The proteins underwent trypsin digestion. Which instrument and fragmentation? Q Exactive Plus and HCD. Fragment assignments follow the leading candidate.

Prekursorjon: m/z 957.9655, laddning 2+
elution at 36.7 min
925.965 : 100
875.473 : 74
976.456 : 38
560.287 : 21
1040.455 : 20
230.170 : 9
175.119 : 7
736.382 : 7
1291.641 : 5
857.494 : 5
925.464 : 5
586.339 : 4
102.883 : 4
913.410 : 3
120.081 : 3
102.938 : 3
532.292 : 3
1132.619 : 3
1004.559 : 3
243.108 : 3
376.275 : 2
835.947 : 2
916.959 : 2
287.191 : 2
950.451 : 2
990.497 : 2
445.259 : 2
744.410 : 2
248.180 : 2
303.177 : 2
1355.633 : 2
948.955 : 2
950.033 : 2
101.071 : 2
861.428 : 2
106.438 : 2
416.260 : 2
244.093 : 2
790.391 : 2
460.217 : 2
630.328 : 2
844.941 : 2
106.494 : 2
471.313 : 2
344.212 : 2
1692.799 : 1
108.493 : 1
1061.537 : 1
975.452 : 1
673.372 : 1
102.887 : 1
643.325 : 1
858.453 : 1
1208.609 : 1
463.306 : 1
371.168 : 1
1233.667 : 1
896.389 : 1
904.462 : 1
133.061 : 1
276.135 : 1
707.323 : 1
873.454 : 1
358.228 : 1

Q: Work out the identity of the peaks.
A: 175.119: y1; 303.177: y3; 416.260: y4; 875.473: y8; 990.497: y9; 1061.537: y10; 1208.609: y11; 1355.633: y12; 287.191: b1; 344.212: b2; 445.259: b3; 560.287: b4; 707.323: b5; 1040.455: b8; 858.453: y8-NH3; 1291.641: y12-CH4SO; 643.325: b5-CH4SO; 790.391: b6-CH4SO; 861.428: b7-CH4SO; 976.456: b8-CH4SO; 532.292: a4; 925.965: parent-CH4SO++; 948.955: parent-H2O++; 460.217: internal-PSFQ; 101.071: imm. Q; 120.081: imm. F; 230.170: tag ion

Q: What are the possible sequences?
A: {"[TMT6plex]-GGTDM[Oxidation]FADPSFQLGAR": 0.99}